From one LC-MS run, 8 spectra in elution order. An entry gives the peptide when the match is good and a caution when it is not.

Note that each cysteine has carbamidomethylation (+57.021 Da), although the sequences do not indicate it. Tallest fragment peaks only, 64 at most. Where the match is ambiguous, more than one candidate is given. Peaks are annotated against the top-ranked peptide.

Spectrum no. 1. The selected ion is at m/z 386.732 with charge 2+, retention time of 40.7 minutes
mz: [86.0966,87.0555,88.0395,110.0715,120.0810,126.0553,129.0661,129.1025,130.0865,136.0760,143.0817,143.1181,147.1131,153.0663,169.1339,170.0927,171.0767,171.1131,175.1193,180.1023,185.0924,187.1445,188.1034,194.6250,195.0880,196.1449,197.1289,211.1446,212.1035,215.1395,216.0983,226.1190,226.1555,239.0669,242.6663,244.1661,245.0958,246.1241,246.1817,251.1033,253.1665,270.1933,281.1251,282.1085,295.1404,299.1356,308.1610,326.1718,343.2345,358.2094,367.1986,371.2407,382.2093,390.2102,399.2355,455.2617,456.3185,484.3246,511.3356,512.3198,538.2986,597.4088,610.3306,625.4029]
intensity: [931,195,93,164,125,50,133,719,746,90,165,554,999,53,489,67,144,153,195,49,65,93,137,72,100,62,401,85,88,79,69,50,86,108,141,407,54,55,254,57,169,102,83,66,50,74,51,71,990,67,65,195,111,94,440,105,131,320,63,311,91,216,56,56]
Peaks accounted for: 147.1131 y1 | 343.2345 y3 | 86.0966 Imm-L/I | 130.0865 y1-NH3 | 129.1025 y1-H2O | 246.1817 y2 | 87.0555 a1 | 188.1034 a2 | 456.3185 y4 | 299.1356 b3-H2O | 216.0983 b2
Peptide call: NTTIPVK
Match confidence: 75%
Competing matches: another sequence or form (prob. 25%)

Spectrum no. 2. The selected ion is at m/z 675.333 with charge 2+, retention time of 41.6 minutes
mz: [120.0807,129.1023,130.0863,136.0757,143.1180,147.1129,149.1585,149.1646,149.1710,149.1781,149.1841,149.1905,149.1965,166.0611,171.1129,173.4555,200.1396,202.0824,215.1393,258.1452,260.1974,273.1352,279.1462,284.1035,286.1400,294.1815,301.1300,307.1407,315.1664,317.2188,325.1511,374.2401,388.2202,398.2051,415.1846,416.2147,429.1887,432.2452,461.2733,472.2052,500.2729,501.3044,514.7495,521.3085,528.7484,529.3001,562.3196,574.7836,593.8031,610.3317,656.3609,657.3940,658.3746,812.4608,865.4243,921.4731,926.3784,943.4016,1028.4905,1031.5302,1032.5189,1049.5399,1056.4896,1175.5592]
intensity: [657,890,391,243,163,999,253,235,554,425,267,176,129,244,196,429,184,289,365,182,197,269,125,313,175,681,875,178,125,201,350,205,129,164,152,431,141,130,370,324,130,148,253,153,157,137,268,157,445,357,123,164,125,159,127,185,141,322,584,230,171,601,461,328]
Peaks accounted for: 147.1129 y1 | 129.1023 y1-H2O | 130.0863 y1-NH3 | 260.1974 y2 | 171.1129 b2 | 258.1452 a3 | 286.1400 b3 | 143.1180 a2 | 415.1846 b4
Peptide call: IGDEAMENQTLK at M+1
Match confidence: 25%
Competing matches: KGEYREYNYK (prob. 5%); another sequence or form (prob. 70%)
More than one sequence is compatible with the scan.

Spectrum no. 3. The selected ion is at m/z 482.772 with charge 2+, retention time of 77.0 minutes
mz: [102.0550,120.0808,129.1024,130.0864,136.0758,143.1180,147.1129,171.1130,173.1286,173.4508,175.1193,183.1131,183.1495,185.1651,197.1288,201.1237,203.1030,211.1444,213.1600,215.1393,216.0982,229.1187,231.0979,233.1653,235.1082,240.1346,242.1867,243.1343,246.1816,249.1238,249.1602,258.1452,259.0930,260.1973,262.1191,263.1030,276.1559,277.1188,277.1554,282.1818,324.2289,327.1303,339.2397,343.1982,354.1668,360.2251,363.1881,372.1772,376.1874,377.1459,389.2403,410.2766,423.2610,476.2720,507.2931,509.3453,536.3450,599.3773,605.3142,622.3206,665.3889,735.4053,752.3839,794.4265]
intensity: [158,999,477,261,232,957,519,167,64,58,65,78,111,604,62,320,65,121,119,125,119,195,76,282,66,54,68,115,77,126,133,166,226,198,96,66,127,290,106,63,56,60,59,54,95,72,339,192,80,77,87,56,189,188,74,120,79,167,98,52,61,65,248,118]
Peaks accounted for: 120.0808 Imm-F | 185.1651 a2 | 147.1129 y1 | 129.1024 y1-H2O | 363.1881 y3 | 130.0864 y1-NH3 | 752.3839 y6 | 476.2720 y4 | 258.1452 y2-H2O | 102.0550 Imm-E | 276.1559 y2 | 213.1600 b2 | 605.3142 y5 | 376.1874 int. VFE | 360.2251 b3
Peptide call: LVFEISEK
Match confidence: 95%
Mods: none
Share of listed intensity explained: 41%

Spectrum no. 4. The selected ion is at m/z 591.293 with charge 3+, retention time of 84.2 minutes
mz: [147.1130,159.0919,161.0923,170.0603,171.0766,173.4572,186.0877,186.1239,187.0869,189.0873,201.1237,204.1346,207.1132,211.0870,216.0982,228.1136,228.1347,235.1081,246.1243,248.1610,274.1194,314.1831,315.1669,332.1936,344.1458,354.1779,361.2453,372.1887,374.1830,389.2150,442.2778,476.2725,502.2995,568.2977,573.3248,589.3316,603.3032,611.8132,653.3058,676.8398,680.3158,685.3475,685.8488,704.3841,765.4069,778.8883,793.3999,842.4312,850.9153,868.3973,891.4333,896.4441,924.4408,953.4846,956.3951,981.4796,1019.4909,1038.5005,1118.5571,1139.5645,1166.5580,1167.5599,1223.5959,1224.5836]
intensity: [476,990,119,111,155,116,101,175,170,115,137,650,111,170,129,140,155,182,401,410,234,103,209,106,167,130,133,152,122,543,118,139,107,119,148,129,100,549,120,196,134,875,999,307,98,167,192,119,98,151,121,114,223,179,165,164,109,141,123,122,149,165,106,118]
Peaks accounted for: 685.8488 y12^2+ isotope | 159.0919 Imm-W | 685.3475 y12^2+ | 204.1346 y2 | 611.8132 y11^2+ | 389.2150 y4 | 147.1130 y1 | 315.1669 y3-NH3 | 676.8398 y12-NH3^2+ | 186.1239 y2-H2O | 372.1887 y4-NH3 | 216.0982 b3 | 589.3316 y6 | 1118.5571 y10-NH3 | 568.2977 y10^2+ | 502.2995 y5 | 332.1936 y3 | 314.1831 y3-H2O | 603.3032 y11-NH3^2+
Peptide call: AGSWFSFRDQSIGQGK at M+1
Match confidence: 90%
Mods: none
Share of listed intensity explained: 49%
Probably mixed in: TSESHIEDGIIDDITK (3+), giving 189.0873 b2 | 248.1610 y2 | 361.2453 y3 | 476.2725 y4 | 704.3841 y6 | 956.3951 b9

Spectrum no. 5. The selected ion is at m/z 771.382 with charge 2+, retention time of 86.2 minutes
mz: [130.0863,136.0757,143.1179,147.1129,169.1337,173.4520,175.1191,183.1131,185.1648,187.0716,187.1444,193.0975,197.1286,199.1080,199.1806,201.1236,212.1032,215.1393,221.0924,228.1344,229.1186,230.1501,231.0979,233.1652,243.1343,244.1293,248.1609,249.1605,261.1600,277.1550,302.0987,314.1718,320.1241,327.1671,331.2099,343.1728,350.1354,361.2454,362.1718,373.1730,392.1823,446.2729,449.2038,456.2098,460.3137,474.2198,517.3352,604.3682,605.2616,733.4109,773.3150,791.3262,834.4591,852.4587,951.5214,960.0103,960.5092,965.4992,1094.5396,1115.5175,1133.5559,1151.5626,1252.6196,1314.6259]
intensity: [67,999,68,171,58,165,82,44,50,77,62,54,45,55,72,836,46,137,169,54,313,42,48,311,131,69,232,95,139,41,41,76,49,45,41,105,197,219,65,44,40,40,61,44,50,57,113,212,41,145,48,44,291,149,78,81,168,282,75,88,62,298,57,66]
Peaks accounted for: 136.0757 Imm-Y | 852.4587 y8 | 175.1191 y1 | 951.5214 y9 | 244.1293 int. VGS | 1252.6196 y12 | 320.1241 int. FGD | 373.1730 int. EVGS | 302.0987 int. GDE | 446.2729 y4
Peptide call: AAFGDEVGSYVGITR
Match confidence: 75%
Competing matches: EGADYSNSIKDLTK at M+1 (prob. 10%); another sequence or form (prob. 15%)
More than one sequence is compatible with the scan.
Probably mixed in: DLYGEMTESGVITK (2+), giving 147.1129 y1 | 229.1186 b2 | 248.1609 y2 | 361.2454 y3 | 392.1823 b3 | 449.2038 b4 | 460.3137 y4 | 517.3352 y5 | 604.3682 y6 | 733.4109 y7 | 834.4591 y8 | 965.4992 y9 | 1094.5396 y10 | 1151.5626 y11 | 1314.6259 y12

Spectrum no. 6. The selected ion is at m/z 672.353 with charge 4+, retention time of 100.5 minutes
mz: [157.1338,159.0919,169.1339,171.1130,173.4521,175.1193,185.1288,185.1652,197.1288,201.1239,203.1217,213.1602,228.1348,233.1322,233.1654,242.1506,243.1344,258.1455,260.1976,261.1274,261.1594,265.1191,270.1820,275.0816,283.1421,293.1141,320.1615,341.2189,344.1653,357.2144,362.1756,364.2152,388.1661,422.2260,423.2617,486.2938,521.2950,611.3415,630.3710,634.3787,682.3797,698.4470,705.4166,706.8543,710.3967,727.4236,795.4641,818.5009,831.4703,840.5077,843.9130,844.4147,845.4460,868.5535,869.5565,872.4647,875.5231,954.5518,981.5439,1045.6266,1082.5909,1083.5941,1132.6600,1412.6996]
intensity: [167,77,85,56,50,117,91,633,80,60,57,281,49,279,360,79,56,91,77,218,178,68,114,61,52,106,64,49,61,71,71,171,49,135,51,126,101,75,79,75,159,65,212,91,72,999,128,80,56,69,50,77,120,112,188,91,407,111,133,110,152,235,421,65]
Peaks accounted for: none made
Peptide call: no confident match

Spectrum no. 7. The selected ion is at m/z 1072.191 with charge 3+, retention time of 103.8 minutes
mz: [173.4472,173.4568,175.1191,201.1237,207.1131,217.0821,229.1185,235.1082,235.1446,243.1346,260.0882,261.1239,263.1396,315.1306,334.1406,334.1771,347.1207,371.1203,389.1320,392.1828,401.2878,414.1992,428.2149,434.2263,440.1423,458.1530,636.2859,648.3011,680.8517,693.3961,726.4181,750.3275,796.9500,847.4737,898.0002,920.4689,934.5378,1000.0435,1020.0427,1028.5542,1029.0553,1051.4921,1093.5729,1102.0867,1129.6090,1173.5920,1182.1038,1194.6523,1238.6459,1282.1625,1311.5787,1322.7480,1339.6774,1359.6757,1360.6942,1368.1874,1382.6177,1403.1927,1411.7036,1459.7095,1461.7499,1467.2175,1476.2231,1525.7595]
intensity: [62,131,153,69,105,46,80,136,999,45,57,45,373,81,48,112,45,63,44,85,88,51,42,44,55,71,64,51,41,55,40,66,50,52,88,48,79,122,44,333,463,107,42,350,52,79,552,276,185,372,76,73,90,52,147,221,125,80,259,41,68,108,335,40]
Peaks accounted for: none made
Peptide call: no confident match
A peptide near this m/z would explain some peaks: YVESGDSLCFGGFTTNRKPYAAVYEIIR (3+), giving 175.1191 y1 | 263.1396 b2 | 392.1828 b3 | 401.2878 y3 | 693.3961 y5 | 934.5378 y8 | 1194.6523 y10 | 1322.7480 y11

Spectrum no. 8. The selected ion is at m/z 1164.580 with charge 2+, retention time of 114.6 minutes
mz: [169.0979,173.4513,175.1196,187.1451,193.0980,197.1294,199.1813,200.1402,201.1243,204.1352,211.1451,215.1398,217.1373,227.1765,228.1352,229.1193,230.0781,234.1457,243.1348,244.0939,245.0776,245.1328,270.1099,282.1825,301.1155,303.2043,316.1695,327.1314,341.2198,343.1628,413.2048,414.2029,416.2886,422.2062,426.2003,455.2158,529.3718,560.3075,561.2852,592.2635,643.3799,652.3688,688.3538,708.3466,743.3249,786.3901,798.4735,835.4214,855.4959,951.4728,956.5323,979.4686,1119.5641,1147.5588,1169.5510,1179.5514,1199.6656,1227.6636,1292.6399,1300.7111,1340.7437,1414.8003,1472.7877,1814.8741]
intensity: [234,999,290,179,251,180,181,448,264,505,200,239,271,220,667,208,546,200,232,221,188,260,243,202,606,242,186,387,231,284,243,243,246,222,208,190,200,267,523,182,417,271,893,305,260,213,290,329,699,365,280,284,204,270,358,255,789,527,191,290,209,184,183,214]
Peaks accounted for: none made
Peptide call: no confident match

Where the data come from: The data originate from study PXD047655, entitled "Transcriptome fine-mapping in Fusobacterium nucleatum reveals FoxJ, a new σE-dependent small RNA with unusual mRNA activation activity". The specimen is from Fusobacterium nucleatum subsp. nucleatum ATCC 23726. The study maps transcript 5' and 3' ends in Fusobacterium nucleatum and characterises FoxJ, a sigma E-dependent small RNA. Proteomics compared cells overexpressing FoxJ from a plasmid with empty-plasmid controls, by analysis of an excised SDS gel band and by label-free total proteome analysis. The protease here was trypsin. Instrument = Orbitrap Fusion; fragmentation = HCD.